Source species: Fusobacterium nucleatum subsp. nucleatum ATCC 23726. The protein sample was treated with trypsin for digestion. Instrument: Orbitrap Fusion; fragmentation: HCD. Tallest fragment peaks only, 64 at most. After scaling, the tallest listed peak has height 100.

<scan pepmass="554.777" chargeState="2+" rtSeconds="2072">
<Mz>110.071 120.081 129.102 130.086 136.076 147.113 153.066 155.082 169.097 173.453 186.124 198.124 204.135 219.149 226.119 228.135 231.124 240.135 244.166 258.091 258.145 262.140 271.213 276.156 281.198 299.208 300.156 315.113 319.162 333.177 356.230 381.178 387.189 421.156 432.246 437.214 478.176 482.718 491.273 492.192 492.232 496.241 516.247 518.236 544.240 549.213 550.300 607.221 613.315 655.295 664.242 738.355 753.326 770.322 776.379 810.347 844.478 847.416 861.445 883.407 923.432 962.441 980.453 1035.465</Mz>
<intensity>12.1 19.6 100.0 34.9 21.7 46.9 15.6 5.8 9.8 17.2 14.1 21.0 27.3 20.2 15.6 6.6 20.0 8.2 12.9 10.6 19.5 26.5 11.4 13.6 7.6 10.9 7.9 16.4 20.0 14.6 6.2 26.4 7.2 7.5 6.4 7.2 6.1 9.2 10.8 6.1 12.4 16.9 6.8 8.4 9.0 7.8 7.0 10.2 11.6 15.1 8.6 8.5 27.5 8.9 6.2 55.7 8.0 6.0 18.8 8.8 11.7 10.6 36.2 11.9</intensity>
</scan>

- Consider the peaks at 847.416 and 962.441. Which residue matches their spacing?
  The difference is 115.025, which corresponds to aspartate (D), residue mass 115.027.

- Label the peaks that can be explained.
  y1-H2O = 129.102, y1-NH3 = 130.086, imm Y = 136.076, y1 = 147.113, b2-NH3 = 169.097, b2 = 186.124, int(GIG) = 228.135, y2 = 262.140, a3 = 271.213, b3-H2O = 281.198, b3 = 299.208, int(GPC[Carbamidomethyl]) = 315.113, y3 = 333.177, b4 = 356.230, int(PC[Carbamidomethyl]Y) = 421.156, int(GPC[Carbamidomethyl]Y) = 478.176, int(PC[Carbamidomethyl]YA) = 492.192, y4 = 496.241, int(PC[Carbamidomethyl]YAD) = 607.221, b6 = 613.315, y6 = 753.326, b7 = 776.379, y7 = 810.347, b8 = 847.416, y8 = 923.432, b9 = 962.441, y9 = 980.453

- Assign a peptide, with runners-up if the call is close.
  KGIGPC[Carbamidomethyl]YADK (confidence 99%)

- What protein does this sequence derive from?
  Adenylosuccinate synthetase (purA, O68581), residues 129 to 138.